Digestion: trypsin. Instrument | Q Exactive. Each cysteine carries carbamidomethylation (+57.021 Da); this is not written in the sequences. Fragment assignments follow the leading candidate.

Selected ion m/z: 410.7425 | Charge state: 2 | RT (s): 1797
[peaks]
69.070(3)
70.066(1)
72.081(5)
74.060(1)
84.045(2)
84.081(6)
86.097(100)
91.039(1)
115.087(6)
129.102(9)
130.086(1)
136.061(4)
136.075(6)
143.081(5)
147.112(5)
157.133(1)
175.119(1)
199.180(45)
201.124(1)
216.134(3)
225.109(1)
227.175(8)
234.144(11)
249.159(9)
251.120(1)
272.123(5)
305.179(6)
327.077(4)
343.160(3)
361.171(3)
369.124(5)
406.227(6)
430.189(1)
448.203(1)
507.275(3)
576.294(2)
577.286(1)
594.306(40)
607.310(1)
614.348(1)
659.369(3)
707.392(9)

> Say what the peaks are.
  86.097 imm L/I
  199.180 a2
  594.306 y6
  234.144 y2
  707.392 y7
  129.102 y1-H2O
  227.175 b2
  84.081 imm K-NH3
  406.227 y4
  305.179 y3
  147.112 y1
  361.171 internal-STTA
  216.134 y2-H2O
  507.275 y5
  576.294 y6-H2O
  130.086 y1-NH3
  74.060 imm T
  201.124 internal-IS

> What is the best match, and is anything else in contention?
IISTTASK [secure, 99%]

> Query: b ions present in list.
b2.